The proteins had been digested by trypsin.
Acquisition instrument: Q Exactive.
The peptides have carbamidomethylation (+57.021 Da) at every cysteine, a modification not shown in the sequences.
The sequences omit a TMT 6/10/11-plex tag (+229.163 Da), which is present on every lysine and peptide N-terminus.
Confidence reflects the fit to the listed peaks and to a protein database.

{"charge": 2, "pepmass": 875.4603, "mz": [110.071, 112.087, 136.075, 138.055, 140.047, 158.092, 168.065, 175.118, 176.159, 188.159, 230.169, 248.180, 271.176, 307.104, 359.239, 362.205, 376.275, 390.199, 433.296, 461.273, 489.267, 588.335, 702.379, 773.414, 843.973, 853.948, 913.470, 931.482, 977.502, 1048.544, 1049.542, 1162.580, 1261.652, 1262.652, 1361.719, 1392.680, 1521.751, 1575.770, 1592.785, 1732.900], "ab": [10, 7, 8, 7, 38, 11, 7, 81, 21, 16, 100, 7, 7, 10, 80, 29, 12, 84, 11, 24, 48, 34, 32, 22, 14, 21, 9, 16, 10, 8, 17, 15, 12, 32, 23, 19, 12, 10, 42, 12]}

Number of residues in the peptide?
Residue count: 14.

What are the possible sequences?
CVVNATGPFTDAIR [almost certain, 99%]

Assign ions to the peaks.
y1+ 175.118, y3+ 359.239, y9+ 977.502, y10+ 1048.544, y11+ 1162.580, y12+ 1261.652, b1+ 390.199, b2+ 489.267, b3+ 588.335, b4+ 702.379, b5+ 773.414, b7+ 931.482, y1-NH3+ 158.092, y2-NH3+ 271.176, b7-H2O+ 913.470, a1+ 362.205, a2+ 461.273, imm. R-NH3 112.087, cleaved tag 230.169

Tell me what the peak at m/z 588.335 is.
The ion b3+ gives the peak at m/z 588.335; it corresponds to the first 3 residues (CVV), charge 1+.